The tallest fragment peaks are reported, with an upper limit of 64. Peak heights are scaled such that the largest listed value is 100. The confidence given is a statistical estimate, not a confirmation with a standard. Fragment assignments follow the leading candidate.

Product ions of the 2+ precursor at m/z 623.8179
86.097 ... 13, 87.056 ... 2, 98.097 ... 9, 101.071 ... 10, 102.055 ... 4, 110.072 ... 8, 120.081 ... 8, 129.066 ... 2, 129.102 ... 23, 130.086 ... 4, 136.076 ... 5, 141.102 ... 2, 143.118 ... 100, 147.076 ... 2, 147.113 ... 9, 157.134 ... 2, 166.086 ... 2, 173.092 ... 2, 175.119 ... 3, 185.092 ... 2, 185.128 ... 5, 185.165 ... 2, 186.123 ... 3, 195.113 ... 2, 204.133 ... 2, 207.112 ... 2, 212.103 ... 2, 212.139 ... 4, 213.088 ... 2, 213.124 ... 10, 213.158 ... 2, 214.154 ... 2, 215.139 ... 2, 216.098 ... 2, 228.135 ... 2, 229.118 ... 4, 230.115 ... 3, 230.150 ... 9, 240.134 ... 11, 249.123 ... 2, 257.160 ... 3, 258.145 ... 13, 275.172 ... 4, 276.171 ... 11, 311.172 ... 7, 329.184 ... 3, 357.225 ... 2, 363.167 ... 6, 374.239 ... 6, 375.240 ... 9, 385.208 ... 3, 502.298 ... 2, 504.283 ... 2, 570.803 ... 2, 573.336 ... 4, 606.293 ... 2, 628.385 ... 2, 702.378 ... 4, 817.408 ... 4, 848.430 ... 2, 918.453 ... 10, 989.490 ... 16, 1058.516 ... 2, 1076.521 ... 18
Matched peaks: 86.097 = L/I immonium, 101.071 = Q immonium, 102.055 = E immonium, 129.102 = y1-H2O+, 130.086 = y1-NH3+, 143.118 = a1+, 147.113 = y1+, 173.092 = internal-AT, 228.135 = internal-QV, 230.150 = a2+, 240.134 = b2-H2O+, 257.160 = y2-H2O+, 258.145 = b2+, 275.172 = y2+, 311.172 = b3-H2O+, 329.184 = b3+, 374.239 = y3+, 502.298 = y4+, 573.336 = y5+, 702.378 = y6+, 817.408 = y7+, 918.453 = y8+, 989.490 = y9+, 1058.516 = y10-H2O+, 1076.521 = y10+
Interpretation: [Carbamidomethyl]-ISATDEAQVQK
Conf.: favoured, 75%
Observed mass: 1245.621 Da

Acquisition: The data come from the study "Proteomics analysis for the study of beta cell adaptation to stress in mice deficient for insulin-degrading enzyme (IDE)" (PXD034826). The sample originates from Mus musculus. Sample conditions: strain: NOD; material: pancreatic islets. The digest was prepared with trypsin. Instrument for these spectra: timsTOF. Fragments with a clear isotope pattern were recalculated as singly charged ions.